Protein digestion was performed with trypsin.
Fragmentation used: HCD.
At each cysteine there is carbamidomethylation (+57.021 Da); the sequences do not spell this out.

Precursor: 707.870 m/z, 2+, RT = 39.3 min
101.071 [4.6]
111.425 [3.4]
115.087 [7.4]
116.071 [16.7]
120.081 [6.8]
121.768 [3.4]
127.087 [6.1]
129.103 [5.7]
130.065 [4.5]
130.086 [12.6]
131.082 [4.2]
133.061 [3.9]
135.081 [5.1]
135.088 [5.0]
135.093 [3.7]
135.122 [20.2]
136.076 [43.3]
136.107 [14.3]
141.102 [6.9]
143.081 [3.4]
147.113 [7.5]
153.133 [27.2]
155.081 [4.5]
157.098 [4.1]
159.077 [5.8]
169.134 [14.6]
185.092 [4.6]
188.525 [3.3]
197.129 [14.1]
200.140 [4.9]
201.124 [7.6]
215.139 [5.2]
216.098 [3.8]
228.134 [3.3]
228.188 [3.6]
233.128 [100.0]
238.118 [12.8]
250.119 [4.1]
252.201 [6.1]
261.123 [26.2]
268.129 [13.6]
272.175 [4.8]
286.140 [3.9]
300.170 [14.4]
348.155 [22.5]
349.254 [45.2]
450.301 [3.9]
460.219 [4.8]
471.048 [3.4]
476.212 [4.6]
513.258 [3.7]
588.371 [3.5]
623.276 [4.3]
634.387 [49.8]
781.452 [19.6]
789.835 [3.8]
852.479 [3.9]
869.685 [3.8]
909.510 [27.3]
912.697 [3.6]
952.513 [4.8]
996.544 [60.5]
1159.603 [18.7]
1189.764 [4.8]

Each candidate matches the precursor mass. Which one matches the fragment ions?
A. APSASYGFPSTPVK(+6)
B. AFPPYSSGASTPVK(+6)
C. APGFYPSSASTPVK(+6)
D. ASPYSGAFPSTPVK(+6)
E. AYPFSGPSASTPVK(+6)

Choose D, ASPYSGAFPSTPVK(+6). b and y ion matches: 7 for A, 4 for B, 4 for C, 10 for D and 5 for E.

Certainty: 0.99
Peaks accounted for: 153.133 is y1 | 252.201 is y2 | 349.254 is y3 | 450.301 is y4 | 634.387 is y6 | 781.452 is y7 | 909.510 is y9 | 996.544 is y10 | 1159.603 is y11 | 159.077 is b2 | 135.122 is y1-H2O | 136.107 is y1-NH3 | 238.118 is b3-H2O | 131.082 is a2 | 228.134 is a3 | 157.098 is SP-CO internal | 169.134 is PV-CO internal | 185.092 is SP internal | 197.129 is PV internal | 216.098 is SGA internal | 233.128 is PY-CO internal | 261.123 is PY internal | 268.129 is PST-H2O internal | 286.140 is PST internal | 348.155 is SPY internal | 476.212 is PYSGA internal | 120.081 is Imm-F | 136.076 is Imm-Y